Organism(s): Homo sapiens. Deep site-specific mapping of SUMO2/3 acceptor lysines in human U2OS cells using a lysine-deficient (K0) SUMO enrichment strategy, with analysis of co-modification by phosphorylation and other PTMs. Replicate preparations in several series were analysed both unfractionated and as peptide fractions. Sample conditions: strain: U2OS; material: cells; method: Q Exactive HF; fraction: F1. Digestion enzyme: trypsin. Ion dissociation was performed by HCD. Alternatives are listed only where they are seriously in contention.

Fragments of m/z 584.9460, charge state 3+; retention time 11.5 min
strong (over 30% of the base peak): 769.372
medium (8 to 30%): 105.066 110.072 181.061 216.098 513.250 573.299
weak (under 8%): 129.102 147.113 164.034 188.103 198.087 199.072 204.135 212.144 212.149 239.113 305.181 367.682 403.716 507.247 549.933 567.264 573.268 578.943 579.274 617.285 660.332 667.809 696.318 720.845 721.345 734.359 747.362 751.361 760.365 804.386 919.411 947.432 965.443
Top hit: SQPVREHDGSSPGNTGK
Assignment confidence: near certain, 99%
PTMs: none; Theoretical neutral mass: 1751.8187 Da; Error: -1.4 ppm; Share of listed intensity explained: 76%; Cleavages seen: 11 of 16; Source protein: Zinc finger and BTB domain-containing protein 38 (ZBTB38, Q8NAP3); Position in protein: 234-250; Organism: Homo sapiens; Measured neutral mass: 1751.816 Da
Peaks accounted for: 147.11 = y1, 204.14 = y2, 305.18 = y3, 573.30 = y6, 660.33 = y7, 747.36 = y8, 804.39 = y9, 919.41 = y10, 720.85 = y14++, 769.37 = y15++, 513.25 = y15+++, 216.10 = b2, 667.81 = b13++, 129.10 = y1-H2O, 760.37 = y15-H2O++, 198.09 = b2-H2O, 199.07 = b2-NH3, 188.10 = a2, 578.94 = p-H2O+++, 579.27 = p-NH3+++, 734.36 = PVREHD internal, 110.07 = immonium H, 721.35 = y14++ 13C